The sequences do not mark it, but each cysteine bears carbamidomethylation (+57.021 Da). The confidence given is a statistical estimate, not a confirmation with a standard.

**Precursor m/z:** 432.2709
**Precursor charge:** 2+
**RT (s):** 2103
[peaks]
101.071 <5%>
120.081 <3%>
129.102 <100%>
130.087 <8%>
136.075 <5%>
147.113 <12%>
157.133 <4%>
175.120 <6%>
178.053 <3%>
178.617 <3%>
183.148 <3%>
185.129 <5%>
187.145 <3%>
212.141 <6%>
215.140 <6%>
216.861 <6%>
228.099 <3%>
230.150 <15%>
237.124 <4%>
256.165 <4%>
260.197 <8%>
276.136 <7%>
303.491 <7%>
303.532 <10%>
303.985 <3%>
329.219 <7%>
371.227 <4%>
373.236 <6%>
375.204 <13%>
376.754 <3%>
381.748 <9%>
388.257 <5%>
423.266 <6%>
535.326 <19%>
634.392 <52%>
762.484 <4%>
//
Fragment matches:
- 101.071: imm. Q
- 120.081: imm. F
- 129.102: y1-H2O
- 130.087: y1-NH3
- 147.113: y1
- 212.141: b2-H2O
- 230.150: b2
- 260.197: y2
- 276.136: FQ internal
- 329.219: b3
- 371.227: y3-NH3
- 373.236: y6-NH3++
- 375.204: VFQ internal
- 381.748: y6++
- 388.257: y3
- 423.266: prec-H2O++
- 535.326: y4
- 634.392: y5
- 762.484: y6
Putative peptide: TKVFQLK (90%)
Mods: none | Monoisotopic mass: 862.5276 Da | Precursor neutral mass: 862.527 Da | Order taken from the database: none

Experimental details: Taxon: Homo sapiens. Proteolytic enzyme: trypsin. Fragmentation mode: HCD.